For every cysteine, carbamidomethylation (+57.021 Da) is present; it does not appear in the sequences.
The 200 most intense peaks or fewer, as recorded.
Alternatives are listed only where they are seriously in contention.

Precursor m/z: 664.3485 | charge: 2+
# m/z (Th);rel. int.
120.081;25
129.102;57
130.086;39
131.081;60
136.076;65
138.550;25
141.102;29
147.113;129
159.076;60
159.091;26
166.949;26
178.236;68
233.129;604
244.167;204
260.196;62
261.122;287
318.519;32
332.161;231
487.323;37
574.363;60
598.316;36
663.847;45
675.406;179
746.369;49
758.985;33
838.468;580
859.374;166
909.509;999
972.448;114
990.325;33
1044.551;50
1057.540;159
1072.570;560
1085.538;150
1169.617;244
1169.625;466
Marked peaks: 129.10 [y1-H2O] | 130.09 [y1-NH3] | 131.08 [a2] | 136.08 [Y immonium] | 147.11 [y1] | 159.08 [b2] | 233.13 [PY-CO internal] | 260.20 [y2] | 261.12 [PY internal] | 332.16 [APY internal] | 487.32 [y4] | 574.36 [y5] | 675.41 [y6] | 838.47 [y7] | 909.51 [y8] | 1072.57 [y9] | 1169.62 [y10]
Best hit: SAPYAYTSNILK
Certainty: 0.99
PTMs: none
Formula: C61H94N14O19
Theoretical neutral mass: 1326.6820 Da
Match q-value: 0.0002
Protein match: Protein wings apart-like isoform X1 (LOC113496351, A0A7E5VST7)
Residues: 50-61
Protein's organism: Trichoplusia ni
Observed mass: 1326.682 Da
Order not shown by the fragments: S1-A2, N9-I10

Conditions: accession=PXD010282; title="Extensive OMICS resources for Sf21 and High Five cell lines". Organisms in this study: Spodoptera frugiperda and Trichoplusia ni. Conditions of this sample: strain: High Five; material: cells; extract: tryptic peptides, high pH reversed-phase prefractionated; method: MaxQuant Andromeda peak list, HCD FTMS. The proteins underwent trypsin digestion. Peaks come from MaxQuant's processed lists, in which most multiply charged fragments are given as 1+.